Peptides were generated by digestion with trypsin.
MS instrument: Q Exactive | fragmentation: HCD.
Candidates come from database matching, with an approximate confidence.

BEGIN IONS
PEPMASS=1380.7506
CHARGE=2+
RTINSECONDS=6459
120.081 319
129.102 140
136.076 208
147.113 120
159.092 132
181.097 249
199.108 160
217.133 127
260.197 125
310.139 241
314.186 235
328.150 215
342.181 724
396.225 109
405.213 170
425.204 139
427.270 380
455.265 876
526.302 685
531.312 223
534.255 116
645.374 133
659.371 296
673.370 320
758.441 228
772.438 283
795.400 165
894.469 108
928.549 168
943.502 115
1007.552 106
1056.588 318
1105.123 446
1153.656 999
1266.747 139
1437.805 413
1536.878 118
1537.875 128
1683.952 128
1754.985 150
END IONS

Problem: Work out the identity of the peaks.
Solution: 147.11: y1; 260.20: y2; 531.31: y5; 659.37: y6; 758.44: y7; 928.55: y9; 1153.66: y11; 1266.75: y12; 1437.81: y14; 1536.88: y15; 1683.95: y16; 1754.99: y17; 1105.12: y21++; 129.10: y1-H2O; 405.21: b4-H2O; 534.26: b5-H2O; 181.10: PT-H2O internal; 199.11: PT internal; 310.14: PTE-H2O internal; 328.15: PTE internal; 342.18: PPF internal; 396.23: LPQG internal; 425.20: PTEP internal; 455.27: PPFI internal; 526.30: PPFIA internal; 673.37: PPFIAF internal; 120.08: immonium F; 1537.88: y15 iso1

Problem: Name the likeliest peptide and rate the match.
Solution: [Gln->pyro-Glu]-QLPTEPPFIAFVGNLPQGLVQGDVIK
Confidence: near certain

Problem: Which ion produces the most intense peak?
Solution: The signal at m/z 1153.656 corresponds to y11, namely the last 11 residues (PQGLVQGDVIK), charge 1+.

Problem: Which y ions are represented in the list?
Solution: y1, y2, y5, y6, y7, y9, y11, y12, y14, y15, y16, y17 and y21.

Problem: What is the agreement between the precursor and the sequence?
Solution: The calculated value is m/z 1380.7522, and the resulting error is -1.1 ppm.